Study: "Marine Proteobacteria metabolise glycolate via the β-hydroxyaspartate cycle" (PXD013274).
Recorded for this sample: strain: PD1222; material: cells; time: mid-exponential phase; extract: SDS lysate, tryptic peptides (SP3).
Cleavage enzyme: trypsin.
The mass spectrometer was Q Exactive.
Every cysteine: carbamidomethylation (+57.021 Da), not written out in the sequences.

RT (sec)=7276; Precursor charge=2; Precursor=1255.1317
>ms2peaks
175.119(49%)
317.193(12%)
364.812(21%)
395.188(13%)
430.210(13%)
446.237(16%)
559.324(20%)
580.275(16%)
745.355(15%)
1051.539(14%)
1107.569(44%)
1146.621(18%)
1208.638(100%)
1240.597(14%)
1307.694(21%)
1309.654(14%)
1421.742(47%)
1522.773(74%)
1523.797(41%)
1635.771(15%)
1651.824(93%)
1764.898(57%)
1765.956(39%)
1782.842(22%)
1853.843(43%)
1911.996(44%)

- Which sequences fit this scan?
  SIDGPGAFIETNVTGTYNLLEAAR [99%]

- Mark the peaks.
  y11 at 1208.638 | y15 at 1651.824 | y14 at 1522.773 | y16 at 1764.898 | y1 at 175.119 | y13 at 1421.742 | y10 at 1107.569 | y17 at 1911.996 | y12 at 1307.694 | y5 at 559.324 | b7-18 at 580.275 | y4 at 446.237 | b8 at 745.355 | y3 at 317.193

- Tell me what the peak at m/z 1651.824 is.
  Peak at m/z 1651.824, assigned y15: the last 15 residues (ETNVTGTYNLLEAAR), charge 1+.

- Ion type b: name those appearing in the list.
  b8.